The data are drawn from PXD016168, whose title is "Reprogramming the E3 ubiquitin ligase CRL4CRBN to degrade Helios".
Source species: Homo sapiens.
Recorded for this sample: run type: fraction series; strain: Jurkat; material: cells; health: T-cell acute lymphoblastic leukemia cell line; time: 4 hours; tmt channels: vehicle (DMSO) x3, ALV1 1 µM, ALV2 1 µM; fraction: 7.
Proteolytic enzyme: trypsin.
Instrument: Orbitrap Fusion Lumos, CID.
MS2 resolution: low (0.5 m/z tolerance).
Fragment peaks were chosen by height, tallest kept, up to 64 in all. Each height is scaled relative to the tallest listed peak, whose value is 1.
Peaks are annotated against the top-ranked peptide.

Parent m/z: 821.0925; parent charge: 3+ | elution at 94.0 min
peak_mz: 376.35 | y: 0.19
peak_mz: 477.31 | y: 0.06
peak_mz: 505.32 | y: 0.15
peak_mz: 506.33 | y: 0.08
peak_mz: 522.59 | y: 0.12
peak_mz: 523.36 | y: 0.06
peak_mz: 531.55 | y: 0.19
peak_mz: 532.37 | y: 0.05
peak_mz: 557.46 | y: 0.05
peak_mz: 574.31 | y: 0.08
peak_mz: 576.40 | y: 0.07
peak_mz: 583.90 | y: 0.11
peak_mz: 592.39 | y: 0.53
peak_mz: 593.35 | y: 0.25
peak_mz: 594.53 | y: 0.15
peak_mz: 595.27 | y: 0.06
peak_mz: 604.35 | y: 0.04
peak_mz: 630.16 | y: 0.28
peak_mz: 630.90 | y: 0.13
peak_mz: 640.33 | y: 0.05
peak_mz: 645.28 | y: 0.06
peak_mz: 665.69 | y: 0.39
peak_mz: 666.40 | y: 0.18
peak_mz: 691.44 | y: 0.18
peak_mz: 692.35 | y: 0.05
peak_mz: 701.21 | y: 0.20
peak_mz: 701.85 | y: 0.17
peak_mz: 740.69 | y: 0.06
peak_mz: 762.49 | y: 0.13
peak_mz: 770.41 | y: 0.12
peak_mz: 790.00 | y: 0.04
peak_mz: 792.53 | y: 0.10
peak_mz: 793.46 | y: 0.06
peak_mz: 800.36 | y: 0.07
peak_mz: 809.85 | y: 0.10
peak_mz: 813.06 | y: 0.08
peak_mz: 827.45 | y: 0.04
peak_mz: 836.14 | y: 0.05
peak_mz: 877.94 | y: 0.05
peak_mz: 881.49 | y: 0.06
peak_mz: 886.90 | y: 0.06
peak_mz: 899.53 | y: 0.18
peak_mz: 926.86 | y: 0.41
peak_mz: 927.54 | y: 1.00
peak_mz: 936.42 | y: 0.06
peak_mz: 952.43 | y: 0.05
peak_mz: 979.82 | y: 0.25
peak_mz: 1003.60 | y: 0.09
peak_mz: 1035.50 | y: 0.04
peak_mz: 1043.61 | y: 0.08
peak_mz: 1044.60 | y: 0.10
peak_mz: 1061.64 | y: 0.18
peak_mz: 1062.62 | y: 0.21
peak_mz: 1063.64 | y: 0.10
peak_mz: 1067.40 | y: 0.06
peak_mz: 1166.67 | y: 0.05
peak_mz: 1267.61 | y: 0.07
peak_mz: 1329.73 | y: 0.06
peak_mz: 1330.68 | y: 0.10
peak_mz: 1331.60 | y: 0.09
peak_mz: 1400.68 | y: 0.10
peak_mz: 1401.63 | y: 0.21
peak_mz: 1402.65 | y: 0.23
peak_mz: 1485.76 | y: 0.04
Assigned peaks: y1 +K(+229.16) (376.35); y2 +E (505.32); y3 +S (592.39); y4 +V (691.44); y5 +T (792.53); y8 +PTA (1061.64); y8^2+ (531.55); b12^2+ (630.16); b13 +A (1329.73); b13^2+ (665.69); b14 +A (1400.68); b14^2+ (701.21); y3-H2O (574.31); y8-NH3 (1044.60); b21^2+ or y8-H2O (1043.61); y3 isotope (593.35); y5 isotope (793.46)
Rank 1: (+42.01)-AEPPSPVHC(+57.02)VAAAAPTATVSEK(+229.16)
Estimated confidence: fairly confident, 90%
Monoisotopic mass: 2460.2522 Da; Precursor mass error: +1.4 ppm; Cleavages seen: 8 of 21; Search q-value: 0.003; Protein match: Lysine-specific demethylase RSBN1L (RSBN1L, Q6PCB5); Residues: 2-23; Taxon: Homo sapiens; Precursor neutral mass: 2460.256 Da